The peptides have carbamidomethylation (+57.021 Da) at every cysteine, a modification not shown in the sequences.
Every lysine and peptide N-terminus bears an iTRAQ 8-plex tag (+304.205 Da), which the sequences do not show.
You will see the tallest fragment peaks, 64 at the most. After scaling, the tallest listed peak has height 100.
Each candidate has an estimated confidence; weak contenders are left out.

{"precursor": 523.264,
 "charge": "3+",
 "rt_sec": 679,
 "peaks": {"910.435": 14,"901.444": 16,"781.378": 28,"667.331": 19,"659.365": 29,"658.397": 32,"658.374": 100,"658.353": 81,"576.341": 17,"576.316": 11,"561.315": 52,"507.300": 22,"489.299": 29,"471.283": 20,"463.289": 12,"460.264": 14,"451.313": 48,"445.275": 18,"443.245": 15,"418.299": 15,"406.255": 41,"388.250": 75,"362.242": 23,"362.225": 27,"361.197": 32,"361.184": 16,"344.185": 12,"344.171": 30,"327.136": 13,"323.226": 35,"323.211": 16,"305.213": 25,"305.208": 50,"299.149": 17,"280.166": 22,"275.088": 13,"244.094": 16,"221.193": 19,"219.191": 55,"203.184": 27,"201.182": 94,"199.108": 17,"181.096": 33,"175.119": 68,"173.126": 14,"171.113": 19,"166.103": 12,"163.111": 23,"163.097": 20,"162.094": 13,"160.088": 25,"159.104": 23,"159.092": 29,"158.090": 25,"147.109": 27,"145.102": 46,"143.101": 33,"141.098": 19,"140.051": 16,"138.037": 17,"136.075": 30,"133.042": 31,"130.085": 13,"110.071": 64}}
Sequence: TTCNEPTVWR
Certainty: 99%
Mods: only the fixed ones | Chemical formula: C60[13C]7H106N19[15N]O21S | Intensity explained: 32% | Bond coverage: 9 of 9 | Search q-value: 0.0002 | From protein: Uncharacterized protein (Ahy_B05g074348, A0A444YYM3) | Location: 105-114 | Measured neutral mass: 1566.770 Da | Order not shown by the fragments: none
Peak identities:
y1: 175.119
y2: 361.197
y3: 460.264
y4: 561.315
y5: 658.374
y7: 901.444
b1: 406.255
b2: 507.300
b3: 667.331
b4: 781.378
b5: 910.435
y1-NH3: 158.090
y2-NH3: 344.171
y3-NH3: 443.245
b2-H2O: 489.299
C(cam) immonium: 133.042
W immonium: 159.092
intact tag: 305.213

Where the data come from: This one is from Arachis hypogaea. Experimental condition: run type: fraction series; material: shell; extract: high-pH reversed-phase peptide fraction; itraq channels: mixed treatment conditions. Cleaved with trypsin. The mass spectrometer used for acquisition was TripleTOF 5600.